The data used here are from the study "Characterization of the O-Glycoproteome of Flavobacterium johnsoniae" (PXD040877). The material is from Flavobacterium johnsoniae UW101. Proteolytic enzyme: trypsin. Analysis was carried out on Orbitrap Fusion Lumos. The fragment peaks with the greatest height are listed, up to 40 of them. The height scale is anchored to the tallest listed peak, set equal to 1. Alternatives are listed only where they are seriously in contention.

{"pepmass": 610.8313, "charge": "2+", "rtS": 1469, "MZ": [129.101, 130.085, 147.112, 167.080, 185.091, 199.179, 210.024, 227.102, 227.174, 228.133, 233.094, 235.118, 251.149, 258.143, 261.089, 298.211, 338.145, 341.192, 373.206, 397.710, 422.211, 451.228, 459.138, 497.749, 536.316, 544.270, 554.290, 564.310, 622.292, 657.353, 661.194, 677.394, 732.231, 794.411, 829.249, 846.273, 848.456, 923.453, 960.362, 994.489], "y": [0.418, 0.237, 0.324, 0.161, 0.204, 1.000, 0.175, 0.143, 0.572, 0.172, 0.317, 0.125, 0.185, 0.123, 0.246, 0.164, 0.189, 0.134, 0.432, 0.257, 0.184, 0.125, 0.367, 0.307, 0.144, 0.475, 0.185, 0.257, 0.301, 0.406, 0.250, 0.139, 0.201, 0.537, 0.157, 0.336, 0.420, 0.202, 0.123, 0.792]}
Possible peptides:
* LLAEHLGNPEK [99%]
Modified residues: none | Molecular formula: C54H89N15O17 | Intensity explained: 72% | From protein: Dihydrofolate synthase/folylpolyglutamate synthase (Fjoh_0461, A5FMS8) | Taxon: Flavobacterium johnsoniae | Neutral mass: 1219.648 Da | Residues whose order the peaks leave open: G7-N8, P9-E10
Labelled peaks: 129.10 is y1-H2O+; 130.09 is y1-NH3+; 147.11 is y1+; 199.18 is a2+; 227.10 is int PE; 227.17 is b2+; 251.15 is int HL; 258.14 is y2-H2O+; 298.21 is b3+; 338.15 is int AEH; 373.21 is y3+; 397.71 is y7++; 422.21 is int HLGN; 451.23 is int LAEH; 497.75 is y9++; 536.32 is a5+; 544.27 is y5+; 554.29 is y10++; 564.31 is b5+; 657.35 is y6+; 677.39 is b6+; 794.41 is y7+; 848.46 is b8+; 923.45 is y8+; 994.49 is y9+